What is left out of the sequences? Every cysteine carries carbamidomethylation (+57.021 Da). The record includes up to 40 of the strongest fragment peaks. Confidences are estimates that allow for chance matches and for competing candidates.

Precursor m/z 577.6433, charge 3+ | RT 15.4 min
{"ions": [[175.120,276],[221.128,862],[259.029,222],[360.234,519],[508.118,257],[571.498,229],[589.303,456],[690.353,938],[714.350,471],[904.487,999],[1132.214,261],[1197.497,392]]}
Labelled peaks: 175.120 [y1]; 360.234 [y3]; 589.303 [y5]; 690.353 [y6]; 714.350 [b7]; 904.487 [y8]
ID: GTGKQNQITITNDKGR
Match confidence: highly likely
Modifications: none
Chemical formula: C70H123N25O26
Measured neutral mass: 1729.908 Da

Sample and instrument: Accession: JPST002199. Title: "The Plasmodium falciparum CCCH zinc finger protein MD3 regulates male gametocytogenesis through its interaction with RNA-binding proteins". BioID proximity labelling in gametocytes, streptavidin enrichment of biotinylated proteins, then LC-MS/MS proteomics. Sample details: organism: Plasmodium falciparum. Protease for the digest: trypsin. The technique used to fragment the peptides was HCD.